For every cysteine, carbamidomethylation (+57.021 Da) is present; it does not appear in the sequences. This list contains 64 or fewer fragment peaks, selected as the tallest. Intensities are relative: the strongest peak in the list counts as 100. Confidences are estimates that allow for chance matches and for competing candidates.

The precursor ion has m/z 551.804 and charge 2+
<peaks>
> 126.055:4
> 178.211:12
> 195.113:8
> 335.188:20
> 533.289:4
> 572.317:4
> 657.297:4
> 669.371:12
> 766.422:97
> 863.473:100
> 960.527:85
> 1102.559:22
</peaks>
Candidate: AAPPPPPASAAR
Confidence: 90%
Modified residues: none
Calculated monoisotopic mass: 1101.5931 Da
Bonds covered: 5 of 11
Protein match: Hemolin (LOC113504177, A0A7E5WPS0)
Protein positions: 1077-1088
Organism: Trichoplusia ni
Neutral mass: 1101.593 Da
What each peak is: 863.473 y9; 766.422 y8; 960.527 y10; 335.188 y7^2+; 669.371 y7; 195.113 int(PP); 572.317 y6

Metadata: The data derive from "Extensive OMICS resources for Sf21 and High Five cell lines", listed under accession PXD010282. Organisms in this study: Spodoptera frugiperda and Trichoplusia ni. Sample conditions: strain: High Five; material: cells; extract: tryptic peptides, high pH reversed-phase prefractionated; method: MaxQuant Andromeda peak list, HCD FTMS. The digestion used trypsin. Processing: isotope clusters collapsed and converted to charge 1; other peaks left as measured.